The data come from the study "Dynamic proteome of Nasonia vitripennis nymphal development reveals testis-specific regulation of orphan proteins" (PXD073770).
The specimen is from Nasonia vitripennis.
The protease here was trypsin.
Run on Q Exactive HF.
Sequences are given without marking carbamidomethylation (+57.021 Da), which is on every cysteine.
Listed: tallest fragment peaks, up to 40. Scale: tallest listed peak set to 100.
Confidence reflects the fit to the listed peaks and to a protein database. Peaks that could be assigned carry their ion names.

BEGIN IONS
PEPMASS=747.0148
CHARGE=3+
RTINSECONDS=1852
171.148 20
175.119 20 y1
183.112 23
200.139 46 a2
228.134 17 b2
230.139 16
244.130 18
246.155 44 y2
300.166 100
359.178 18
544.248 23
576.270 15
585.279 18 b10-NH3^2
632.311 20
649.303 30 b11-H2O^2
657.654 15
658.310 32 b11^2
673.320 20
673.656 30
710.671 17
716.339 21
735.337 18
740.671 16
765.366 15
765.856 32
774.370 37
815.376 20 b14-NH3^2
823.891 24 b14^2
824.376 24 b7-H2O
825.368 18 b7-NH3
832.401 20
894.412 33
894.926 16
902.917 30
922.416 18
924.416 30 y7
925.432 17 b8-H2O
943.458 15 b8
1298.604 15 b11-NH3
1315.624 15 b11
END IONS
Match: QVNQKDETKDEPYAW(diox)EAR [0.30] / other [0.70]